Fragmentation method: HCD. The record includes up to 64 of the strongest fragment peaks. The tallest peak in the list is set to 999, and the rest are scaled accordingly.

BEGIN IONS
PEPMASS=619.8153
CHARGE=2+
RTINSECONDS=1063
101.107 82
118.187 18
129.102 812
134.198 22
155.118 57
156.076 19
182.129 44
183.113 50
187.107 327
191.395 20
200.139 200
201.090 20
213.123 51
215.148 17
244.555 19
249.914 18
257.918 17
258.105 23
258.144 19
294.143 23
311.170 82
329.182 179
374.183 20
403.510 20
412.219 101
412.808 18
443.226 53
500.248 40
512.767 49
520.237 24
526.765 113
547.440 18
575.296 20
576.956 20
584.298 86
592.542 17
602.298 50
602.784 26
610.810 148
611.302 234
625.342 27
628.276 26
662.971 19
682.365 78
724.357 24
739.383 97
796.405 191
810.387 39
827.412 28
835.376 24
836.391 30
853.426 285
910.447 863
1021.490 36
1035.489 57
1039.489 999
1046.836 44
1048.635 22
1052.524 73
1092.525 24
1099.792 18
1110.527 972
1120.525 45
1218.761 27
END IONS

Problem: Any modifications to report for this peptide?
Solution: None.

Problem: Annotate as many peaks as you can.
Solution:
1039.489,y13
1110.527,y14
910.447,y12
187.107,y2
853.426,y11
611.302,precursor-NH3^2+
200.139,b2
796.405,y10
329.182,b3
610.810,precursor-H2O^2+
526.765,b13^2+
412.219,y5
739.383,y9
101.107,a1
311.170,b3-H2O
682.365,y8
1052.524,b13
1035.489,b13-NH3
443.226,b5
183.113,b2-NH3
182.129,b2-H2O
500.248,b6
810.387,b10-NH3
827.412,b10
625.342,y7
1092.525,y14-H2O
575.296,b14^2+
258.144,y3

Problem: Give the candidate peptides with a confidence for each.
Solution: KAEGGGGGGRPGAPA
ID confidence: very high, 99%
Alternatives: none found

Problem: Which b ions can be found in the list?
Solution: b2, b3, b5, b6, b10, b13 and b14.